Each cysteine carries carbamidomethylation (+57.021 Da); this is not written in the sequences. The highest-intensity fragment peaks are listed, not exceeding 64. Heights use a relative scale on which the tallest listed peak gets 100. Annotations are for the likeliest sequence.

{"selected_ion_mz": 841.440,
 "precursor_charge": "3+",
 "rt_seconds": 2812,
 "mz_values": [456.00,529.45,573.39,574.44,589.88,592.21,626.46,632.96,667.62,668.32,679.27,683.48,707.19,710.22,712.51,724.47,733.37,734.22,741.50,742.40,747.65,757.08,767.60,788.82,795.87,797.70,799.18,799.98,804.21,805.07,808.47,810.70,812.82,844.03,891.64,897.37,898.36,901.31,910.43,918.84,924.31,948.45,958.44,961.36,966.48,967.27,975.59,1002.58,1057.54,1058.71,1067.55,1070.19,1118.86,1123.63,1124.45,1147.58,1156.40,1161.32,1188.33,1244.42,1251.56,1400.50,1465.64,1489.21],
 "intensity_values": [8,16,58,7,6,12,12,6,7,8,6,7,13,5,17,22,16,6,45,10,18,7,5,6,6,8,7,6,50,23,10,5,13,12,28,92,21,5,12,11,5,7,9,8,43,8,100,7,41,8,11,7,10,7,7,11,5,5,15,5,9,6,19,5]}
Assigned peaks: 573.39 y5, 897.37 y8, 1057.54 y9, 529.45 y9^2+, 1400.50 y12, 891.64 y16^2+, 741.50 b7, 1251.56 b12, 626.46 b12^2+, 1465.64 b14, 733.37 b14^2+, 918.84 b17^2+, 975.59 b18^2+, 1067.55 b20^2+, 668.32 y6-H2O, 966.48 b18-H2O^2+, 724.47 b7-NH3 or b14-H2O^2+, 910.43 b17-NH3^2+ or b17-H2O^2+, 1188.33 y22-H2O^2+ or b22^2+, 574.44 y5 M+1, 742.40 b7 M+1, 898.36 y8 M+1, 1058.71 y9 M+1
Call: ERAALSLPANVEDVCPNIPSLEK
Confidence: high, 99%
Also possible: none found
Formula: C108H180N30O37S
Intensity explained: 61%
From protein: Ryanodine receptor 2 (Ryr2, E9Q401)
Taxon: Mus musculus
Precursor neutral mass: 2521.298 Da

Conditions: Species sampled: Mus musculus. Experimental condition: material: heart ventricle lysate. The protease used was trypsin. MS instrument: LTQ Orbitrap Discovery | fragmentation: CID. MS2 resolution: low (0.5 m/z tolerance).